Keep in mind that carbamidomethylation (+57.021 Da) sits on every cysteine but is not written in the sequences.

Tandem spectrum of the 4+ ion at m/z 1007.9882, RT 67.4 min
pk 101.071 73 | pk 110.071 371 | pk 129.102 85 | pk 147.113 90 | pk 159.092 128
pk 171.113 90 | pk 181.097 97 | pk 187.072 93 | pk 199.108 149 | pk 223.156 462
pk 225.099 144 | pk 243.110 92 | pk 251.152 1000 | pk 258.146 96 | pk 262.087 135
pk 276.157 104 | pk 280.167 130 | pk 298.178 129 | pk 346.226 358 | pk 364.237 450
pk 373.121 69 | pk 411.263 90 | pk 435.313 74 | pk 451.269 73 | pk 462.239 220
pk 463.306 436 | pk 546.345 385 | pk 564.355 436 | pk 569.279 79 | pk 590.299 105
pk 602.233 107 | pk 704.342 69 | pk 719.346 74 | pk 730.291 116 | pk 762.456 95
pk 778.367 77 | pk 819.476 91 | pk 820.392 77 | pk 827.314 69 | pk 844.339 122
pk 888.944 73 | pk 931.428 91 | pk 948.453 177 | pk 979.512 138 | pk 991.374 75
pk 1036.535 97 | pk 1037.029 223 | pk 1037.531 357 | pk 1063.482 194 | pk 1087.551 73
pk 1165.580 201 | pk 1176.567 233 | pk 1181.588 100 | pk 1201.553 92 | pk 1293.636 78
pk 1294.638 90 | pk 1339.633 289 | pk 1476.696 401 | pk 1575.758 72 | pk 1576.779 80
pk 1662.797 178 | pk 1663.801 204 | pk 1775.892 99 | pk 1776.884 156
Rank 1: HLIVTPTGCGEQNM(+15.99)IGMTPTVISVHYLDQTEQWEK
Match confidence: 0.80
Alternative assignments: HLIVTPTGCGEQNMIGM(+15.99)TPTVISVHYLDQTEQWEK, probability 0.20
Too few site-determining ions to place the modification firmly.
From protein: Complement C3 (C3, A0A6J2C6Z1); Species: Zalophus californianus; Observed mass: 4027.924 Da
Assignments for the first candidate:
101.071  imm Q
110.071  imm H
129.102  y1-H2O
147.113  y1
159.092  imm W
171.113  int IG
181.097  int TP-H2O
187.072  int GE
199.108  int TP
223.156  a2
243.110  int QN
251.152  b2
258.146  y2-H2O
262.087  int NM(+15.99)
276.157  y2
280.167  int VTP-H2O
298.178  int VTP
346.226  b3-H2O
364.237  b3
411.263  int IVTP
435.313  a4
462.239  y3
463.306  b4
546.345  b5-H2O
564.355  b5
590.299  y4
602.233  int PTGCGE
704.342  b13^2
719.346  y5
762.456  b7
819.476  b8
820.392  y6
931.428  y7-NH3
948.453  y7
979.512  b9
1036.535  b10
1037.029  y17^2
1037.531  y17^2 13C
1063.482  y8
1087.551  y18^2
1165.580  b11
1176.567  y9
1181.588  y20^2
1293.636  b12
1294.638  b12 13C
1339.633  y10
1476.696  y11
1575.758  y12
1662.797  y13
1663.801  y13 13C
1775.892  y14
1776.884  y14 13C

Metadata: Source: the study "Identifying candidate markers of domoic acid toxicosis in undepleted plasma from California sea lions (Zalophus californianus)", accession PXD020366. organism=Zalophus californianus. Conditions of this sample: material: plasma, undepleted. Enzyme: trypsin. MS used: Orbitrap Fusion Lumos.